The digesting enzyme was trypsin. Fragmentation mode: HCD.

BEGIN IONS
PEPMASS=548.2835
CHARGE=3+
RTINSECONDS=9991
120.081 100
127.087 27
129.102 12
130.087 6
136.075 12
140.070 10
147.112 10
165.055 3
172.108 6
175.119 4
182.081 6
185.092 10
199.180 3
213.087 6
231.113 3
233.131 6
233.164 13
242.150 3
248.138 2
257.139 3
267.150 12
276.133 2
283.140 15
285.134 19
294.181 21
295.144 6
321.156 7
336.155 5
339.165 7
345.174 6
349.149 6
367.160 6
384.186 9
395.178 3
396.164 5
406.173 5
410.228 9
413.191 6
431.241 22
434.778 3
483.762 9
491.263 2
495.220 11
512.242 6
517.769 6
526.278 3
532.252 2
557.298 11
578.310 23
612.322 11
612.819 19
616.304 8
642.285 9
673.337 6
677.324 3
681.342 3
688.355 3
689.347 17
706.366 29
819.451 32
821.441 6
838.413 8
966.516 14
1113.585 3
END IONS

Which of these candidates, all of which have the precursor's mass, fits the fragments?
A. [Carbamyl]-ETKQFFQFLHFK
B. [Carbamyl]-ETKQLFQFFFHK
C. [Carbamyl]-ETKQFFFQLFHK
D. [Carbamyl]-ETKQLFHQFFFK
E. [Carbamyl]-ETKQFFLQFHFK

E; [Carbamyl]-ETKQFFLQFHFK.

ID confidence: confident, 99%
Assignments: immonium F at 120.081 | y1-H2O at 129.102 | y1-NH3 at 130.087 | y1 at 147.112 | internal LQ at 242.150 | internal QF-CO at 248.138 | internal FH-CO at 257.139 | internal FF-CO at 267.150 | internal QF at 276.133 | internal FH at 285.134 | y2 at 294.181 | internal FF at 295.144 | b5(2+) at 339.165 | y5-NH3(2+) at 345.174 | b3-H2O at 384.186 | y6(2+) at 410.228 | internal QFH at 413.191 | y3 at 431.241 | y7(2+) at 483.762 | b4-H2O at 512.242 | internal LQFH at 526.278 | y8(2+) at 557.298 | y4 at 578.310 | y9-NH3(2+) at 612.819 | b5 at 677.324 | y5 at 706.366 | y6 at 819.451 | y7 at 966.516 | y8 at 1113.585